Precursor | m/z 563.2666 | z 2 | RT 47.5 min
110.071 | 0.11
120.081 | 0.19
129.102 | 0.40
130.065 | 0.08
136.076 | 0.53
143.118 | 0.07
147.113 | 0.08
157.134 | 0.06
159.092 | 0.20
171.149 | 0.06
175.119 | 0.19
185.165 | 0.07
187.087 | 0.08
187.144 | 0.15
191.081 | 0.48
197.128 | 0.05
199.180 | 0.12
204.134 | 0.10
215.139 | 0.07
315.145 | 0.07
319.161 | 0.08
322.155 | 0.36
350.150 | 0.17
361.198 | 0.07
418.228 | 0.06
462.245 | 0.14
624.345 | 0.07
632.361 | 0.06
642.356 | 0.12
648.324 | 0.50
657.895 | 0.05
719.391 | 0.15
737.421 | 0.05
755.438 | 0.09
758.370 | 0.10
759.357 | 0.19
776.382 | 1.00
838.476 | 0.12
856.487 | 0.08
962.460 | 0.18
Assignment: YWQWTWR (very strong, 99%)
Elemental formula: C57H68N14O11; Matched intensity: 54%; Bond coverage: 6 of 6; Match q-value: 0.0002
Annotation:
776.382: y5
136.076: immonium Y
648.324: y4
322.155: a2
159.092: immonium W
759.357: y5-17
175.119: y1
962.460: y6
350.150: b2
462.245: y3
758.370: y5-18
315.145: int WQ
361.198: y2
Probable co-eluting peptide: LRDGVTLTLSTLVDGK (3+), giving y1 147.113, y2 204.134, y3 319.161, y4 418.228, y6 632.361, b6 642.356, y7 719.391, b7 755.438, b8 856.487

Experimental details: Species of origin: Drosophila melanogaster. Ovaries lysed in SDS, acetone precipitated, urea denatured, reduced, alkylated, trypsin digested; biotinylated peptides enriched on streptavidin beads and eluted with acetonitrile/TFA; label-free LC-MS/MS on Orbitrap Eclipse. The sample: material: ovary; genotype: transgenic Zucchini-TurboID; treatment: bait: Zucchini-TurboID; extract: streptavidin-enriched biotinylated peptides. Digestion: trypsin. For these measurements the instrument was Orbitrap Eclipse and fragmentation was done by HCD.